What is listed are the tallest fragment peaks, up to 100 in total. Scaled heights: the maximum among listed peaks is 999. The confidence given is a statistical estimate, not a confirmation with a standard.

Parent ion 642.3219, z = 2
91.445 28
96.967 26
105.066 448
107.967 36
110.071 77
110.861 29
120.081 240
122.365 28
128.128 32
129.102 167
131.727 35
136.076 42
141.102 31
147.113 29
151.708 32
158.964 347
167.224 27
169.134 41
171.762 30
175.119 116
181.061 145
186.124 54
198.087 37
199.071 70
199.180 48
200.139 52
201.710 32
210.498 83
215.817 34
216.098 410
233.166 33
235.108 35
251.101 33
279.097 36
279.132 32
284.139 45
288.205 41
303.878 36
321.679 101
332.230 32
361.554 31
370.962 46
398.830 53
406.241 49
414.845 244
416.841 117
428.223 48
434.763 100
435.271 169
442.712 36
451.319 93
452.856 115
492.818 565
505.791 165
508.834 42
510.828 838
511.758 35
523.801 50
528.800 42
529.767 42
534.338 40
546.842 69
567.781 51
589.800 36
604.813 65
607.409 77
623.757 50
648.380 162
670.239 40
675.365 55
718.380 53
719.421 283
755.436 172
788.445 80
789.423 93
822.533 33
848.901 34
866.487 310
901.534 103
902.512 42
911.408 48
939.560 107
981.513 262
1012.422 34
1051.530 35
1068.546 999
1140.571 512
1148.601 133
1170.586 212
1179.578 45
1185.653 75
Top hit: SQSDFANVFIR, probability 99%
Mods: none; Monoisotopic mass: 1282.6306 Da; Error: -1.1 ppm; Cleavages seen: 9 of 10; From protein: Putative peptidase M50 (NVIE_017550, A0A060HKL6); Neutral mass: 1282.629 Da; Residues the ladder does not order: S1-Q2
Explained peaks:
- 1068.546: y9
- 216.098: b2
- 866.487: y7
- 719.421: y6
- 981.513: y8
- 120.081: imm F
- 435.271: y3
- 648.380: y5
- 175.119: y1
- 199.071: b2-NH3
- 1179.578: y10-NH3
- 288.205: y2
- 534.338: y4
- 198.087: b2-H2O
- 589.800: y10-H2O++

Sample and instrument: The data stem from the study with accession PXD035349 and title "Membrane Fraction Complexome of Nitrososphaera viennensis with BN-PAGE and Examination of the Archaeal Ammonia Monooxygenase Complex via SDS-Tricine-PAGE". The sample analysed here came from Nitrososphaera viennensis EN76. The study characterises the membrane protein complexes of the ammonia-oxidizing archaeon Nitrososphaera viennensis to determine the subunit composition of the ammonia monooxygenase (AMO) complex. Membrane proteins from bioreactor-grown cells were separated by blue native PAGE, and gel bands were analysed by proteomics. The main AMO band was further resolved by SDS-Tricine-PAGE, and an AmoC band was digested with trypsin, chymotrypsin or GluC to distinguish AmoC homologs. Experimental condition: strain: EN76; material: membrane fraction; medium: freshwater medium with ammonium chloride and pyruvate; setting: continuous bioreactor culture; extract: n-dodecyl-beta-D-maltoside solubilised membrane proteins, gel bands. Proteins were proteolysed with trypsin. Spectra from Q Exactive HF. The software merged each recognised isotope cluster into one peak at charge 1.